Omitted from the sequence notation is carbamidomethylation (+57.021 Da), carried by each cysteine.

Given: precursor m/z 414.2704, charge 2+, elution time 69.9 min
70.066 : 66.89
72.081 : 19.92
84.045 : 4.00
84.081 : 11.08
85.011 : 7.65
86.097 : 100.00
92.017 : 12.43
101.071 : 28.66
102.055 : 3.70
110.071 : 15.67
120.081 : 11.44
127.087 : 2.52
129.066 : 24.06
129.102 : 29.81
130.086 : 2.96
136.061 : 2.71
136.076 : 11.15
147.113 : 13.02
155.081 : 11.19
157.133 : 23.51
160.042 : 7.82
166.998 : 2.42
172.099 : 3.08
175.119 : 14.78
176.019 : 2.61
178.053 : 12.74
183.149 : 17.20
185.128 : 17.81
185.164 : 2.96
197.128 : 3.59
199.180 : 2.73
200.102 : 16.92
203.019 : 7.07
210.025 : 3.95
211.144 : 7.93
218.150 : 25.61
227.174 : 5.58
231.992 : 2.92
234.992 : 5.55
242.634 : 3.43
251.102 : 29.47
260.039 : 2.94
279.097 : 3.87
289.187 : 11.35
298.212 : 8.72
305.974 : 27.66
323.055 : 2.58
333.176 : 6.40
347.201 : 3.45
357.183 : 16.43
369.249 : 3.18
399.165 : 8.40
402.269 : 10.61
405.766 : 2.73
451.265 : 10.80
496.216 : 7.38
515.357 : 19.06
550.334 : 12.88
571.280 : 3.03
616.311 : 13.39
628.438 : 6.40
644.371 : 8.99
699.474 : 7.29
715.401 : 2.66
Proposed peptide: GAALLLAAK [firm, 99%]
PTMs: none
Formula: C38H70N10O10
Calculated mass: 826.5276 Da
Precursor error: -1.7 ppm
Cleavages seen: 7 of 8
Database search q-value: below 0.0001
From protein: Probable enoyl-CoA hydratase/isomerase (PA0745, Q9I5I4)
Measured neutral mass: 826.526 Da
Stretches of unproven order: G1-A2
Fragment matches:
m/z 86.097: L/I immonium
m/z 129.102: y1-H2O
m/z 101.071: a2
m/z 218.150: y2
m/z 129.066: b2
m/z 515.357: y5
m/z 200.102: b3
m/z 147.113: y1
m/z 289.187: y3
m/z 84.081: K-NH3 immonium
m/z 402.269: y4
m/z 298.212: ALL internal
m/z 699.474: y7
m/z 628.438: y6
m/z 369.249: AALL internal
m/z 130.086: y1-NH3

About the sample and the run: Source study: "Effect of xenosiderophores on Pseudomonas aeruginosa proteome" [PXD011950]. The sample was taken from Pseudomonas aeruginosa PAO1. Sample conditions: strain: PAO1; material: cell lysate; medium: iron-starvation medium. Digestion of the proteins employed trypsin. The experiment used Q Exactive as its mass spectrometer.